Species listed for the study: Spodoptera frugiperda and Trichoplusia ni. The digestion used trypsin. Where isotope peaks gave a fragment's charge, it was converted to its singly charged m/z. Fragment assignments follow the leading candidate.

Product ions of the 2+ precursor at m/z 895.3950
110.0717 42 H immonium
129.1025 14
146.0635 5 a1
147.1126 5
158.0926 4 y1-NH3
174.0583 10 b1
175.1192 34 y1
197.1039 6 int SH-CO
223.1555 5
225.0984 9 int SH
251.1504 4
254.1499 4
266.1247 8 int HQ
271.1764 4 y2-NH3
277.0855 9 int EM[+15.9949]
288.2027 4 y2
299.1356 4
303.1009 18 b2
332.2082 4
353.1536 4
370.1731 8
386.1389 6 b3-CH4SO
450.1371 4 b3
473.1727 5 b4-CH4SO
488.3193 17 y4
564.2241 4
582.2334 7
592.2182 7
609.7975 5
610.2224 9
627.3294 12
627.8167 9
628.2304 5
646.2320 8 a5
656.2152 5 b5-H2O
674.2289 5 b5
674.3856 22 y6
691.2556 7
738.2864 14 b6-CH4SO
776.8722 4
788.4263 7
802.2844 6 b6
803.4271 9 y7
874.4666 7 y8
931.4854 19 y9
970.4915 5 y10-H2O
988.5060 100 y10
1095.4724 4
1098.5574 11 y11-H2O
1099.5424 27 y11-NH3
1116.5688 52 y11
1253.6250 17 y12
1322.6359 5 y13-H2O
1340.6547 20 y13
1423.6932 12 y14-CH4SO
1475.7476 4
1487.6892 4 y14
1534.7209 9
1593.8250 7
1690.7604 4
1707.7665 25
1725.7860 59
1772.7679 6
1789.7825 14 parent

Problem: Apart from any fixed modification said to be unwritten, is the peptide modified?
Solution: Yes, it carries acetylation on the N-terminus and oxidation on M3.

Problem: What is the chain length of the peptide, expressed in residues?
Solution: It contains 16 residues.

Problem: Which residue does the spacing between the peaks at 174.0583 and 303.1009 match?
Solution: With a residue mass of 129.0426, glutamate (E) matches the gap of 129.0426.

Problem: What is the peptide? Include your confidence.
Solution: [+42.0106]-MEM[+15.9949]SHQGGAEGESLLR
Certainty: 99%

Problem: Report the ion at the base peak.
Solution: The ion at m/z 988.5060 is y10, corresponding to the last 10 residues (GGAEGESLLR), charge 1+.

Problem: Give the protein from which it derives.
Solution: Equilibrative nucleoside transporter 1 isoform X1 (LOC118270269, A0A9R0DW17, Spodoptera frugiperda), residues 1 to 16.

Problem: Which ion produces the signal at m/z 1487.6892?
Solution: You are looking at y14 at m/z 1487.6892, which corresponds to the last 14 residues (MSHQGGAEGESLLR), charge 1+.